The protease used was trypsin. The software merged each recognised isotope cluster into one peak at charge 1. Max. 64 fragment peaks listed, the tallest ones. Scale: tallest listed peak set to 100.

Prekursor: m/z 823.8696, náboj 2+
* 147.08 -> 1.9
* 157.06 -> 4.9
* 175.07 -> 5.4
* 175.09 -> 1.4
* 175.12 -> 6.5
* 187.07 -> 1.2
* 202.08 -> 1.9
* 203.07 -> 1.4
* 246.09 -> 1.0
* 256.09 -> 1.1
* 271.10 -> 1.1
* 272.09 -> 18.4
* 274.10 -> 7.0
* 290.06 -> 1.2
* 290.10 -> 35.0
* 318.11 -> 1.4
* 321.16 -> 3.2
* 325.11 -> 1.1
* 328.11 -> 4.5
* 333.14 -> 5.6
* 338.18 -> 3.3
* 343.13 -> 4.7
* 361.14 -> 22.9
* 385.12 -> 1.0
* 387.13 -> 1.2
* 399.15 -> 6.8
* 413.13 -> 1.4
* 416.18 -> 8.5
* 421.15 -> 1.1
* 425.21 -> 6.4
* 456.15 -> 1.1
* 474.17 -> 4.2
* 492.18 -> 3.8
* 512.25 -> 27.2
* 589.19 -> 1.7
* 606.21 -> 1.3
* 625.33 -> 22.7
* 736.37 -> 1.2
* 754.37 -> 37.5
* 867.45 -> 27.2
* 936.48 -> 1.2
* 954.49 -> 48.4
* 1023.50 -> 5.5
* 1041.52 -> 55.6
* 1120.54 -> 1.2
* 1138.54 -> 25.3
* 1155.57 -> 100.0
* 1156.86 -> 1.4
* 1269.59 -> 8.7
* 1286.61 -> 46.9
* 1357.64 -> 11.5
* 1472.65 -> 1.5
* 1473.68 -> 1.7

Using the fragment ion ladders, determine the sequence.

Since the precursor at m/z 823.8696 has charge 2+, its neutral mass is 1645.725 Da.

y ladder, starting at 19.018 for water plus a proton, read from the C-terminus:
y1 175.12: +156.10 = R
y2 338.18: +163.06 = Y
y3 425.21: +87.03 = S
y4 512.25: +87.04 = S
y5 625.33: +113.08 = L/I
y6 754.37: +129.04 = E
y7 867.45: +113.08 = L/I
y8 954.49: +87.04 = S
y9 1041.52: +87.03 = S
y10 1155.57: +114.05 = N
y11 1286.61: +131.04 = M
y12 1357.64: +71.03 = A
Last y ion to whole peptide (MH+): 289.09 = maybe C(+57.02) + E; order not shown

Reading from the N-terminal end, the b series starts at a proton (1.007):
b2 175.07: +174.06 = maybe S + S
b3 290.10: +115.03 = D
b4 361.14: +71.04 = A
b5 492.18: +131.04 = M
b6 606.21: +114.03 = N

The steps fix (174.06 Da)DAMNSSLELSSYR, where a mass stands for residues that they leave open. Leu and Ile weigh the same, so both are written L.

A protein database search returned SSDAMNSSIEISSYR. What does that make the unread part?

SS weighs 174.064, for the gap of 174.06.
Total: 1645.725 Da calculated, 1645.725 Da from the precursor.

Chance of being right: 99%
Ion assignments: a2 at 147.08, b2-H2O at 157.06, b2 at 175.07, y1 at 175.12, internal DA at 187.07, internal NS at 202.08, internal SD at 203.07, internal MN at 246.09, internal SDA-H2O at 256.09, b3-H2O at 272.09, internal SDA at 274.10, b3 at 290.10, internal DAM at 318.11, y2-NH3 at 321.16, a4 at 333.14, y2 at 338.18, b4-H2O at 343.13, b4 at 361.14, y3 at 425.21, b5-H2O at 474.17, b5 at 492.18, y4 at 512.25, b6-NH3 at 589.19, b6 at 606.21, y5 at 625.33, y6-H2O at 736.37, y6 at 754.37, y7 at 867.45, y8-H2O at 936.48, y8 at 954.49, y9-H2O at 1023.50, y9 at 1041.52, y10-NH3 at 1138.54, y10 at 1155.57, y11-NH3 at 1269.59, y11 at 1286.61, y12 at 1357.64